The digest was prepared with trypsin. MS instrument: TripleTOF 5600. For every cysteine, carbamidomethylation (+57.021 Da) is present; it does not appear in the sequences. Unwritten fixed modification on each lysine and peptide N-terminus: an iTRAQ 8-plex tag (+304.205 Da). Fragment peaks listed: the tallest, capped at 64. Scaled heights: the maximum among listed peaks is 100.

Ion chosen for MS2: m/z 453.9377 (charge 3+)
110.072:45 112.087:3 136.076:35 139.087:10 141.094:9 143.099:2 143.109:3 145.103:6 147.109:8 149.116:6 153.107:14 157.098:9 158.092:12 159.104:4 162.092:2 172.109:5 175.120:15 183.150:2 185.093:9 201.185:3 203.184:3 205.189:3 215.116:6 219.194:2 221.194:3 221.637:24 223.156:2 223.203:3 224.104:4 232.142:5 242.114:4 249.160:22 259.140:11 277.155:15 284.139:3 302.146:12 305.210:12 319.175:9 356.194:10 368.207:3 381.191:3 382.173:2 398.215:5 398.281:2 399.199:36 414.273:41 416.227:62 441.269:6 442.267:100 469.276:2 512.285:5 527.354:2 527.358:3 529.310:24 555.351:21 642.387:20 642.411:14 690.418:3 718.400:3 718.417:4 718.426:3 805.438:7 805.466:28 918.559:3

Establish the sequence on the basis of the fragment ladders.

Precursor m/z 453.9377 at 3+ works out to 1358.791 Da neutral mass.

y ladder, starting at 19.018 for water plus a proton, read from the C-terminus:
y1 175.120: +156.102 = R
y2 232.142: +57.022 = G
y3 319.175: +87.033 = S
y4 416.227: +97.052 = P
y5 529.310: +113.083 = L/I
y6 642.387: +113.077 = L/I
y7 805.466: +163.079 = Y
y8 918.559: +113.093 = L/I
Last y ion to MH+: 441.24 = H with the terminal +304.21

Take a proton (1.007) as the start and read the b series from the N-terminus:
b1 442.267: +441.260 = H with the terminal +304.21
b2 555.351: +113.084 = L/I
b3 718.417: +163.066 = Y

The spectrum is assigned to HIYLLPSGR, calculated mass 1358.798 Da. The ladders do not distinguish L from I.

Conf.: 99%
Labelled peaks:
110.072 → imm(H)
112.087 → imm(R-NH3)
136.076 → imm(Y)
157.098 → internal-PS-CO
158.092 → y1-NH3
175.120 → y1
185.093 → internal-PS
215.116 → y2-NH3
221.637 → b1^2
224.104 → internal-PSG-H2O
232.142 → y2
242.114 → internal-PSG
249.160 → internal-IY-CO
277.155 → internal-IY
302.146 → y3-NH3
319.175 → y3
398.215 → y4-H2O
399.199 → y4-NH3
414.273 → a1
416.227 → y4
442.267 → b1
512.285 → y5-NH3
527.358 → a2
529.310 → y5
555.351 → b2
642.387 → y6
690.418 → a3
718.417 → b3
805.466 → y7
918.559 → y8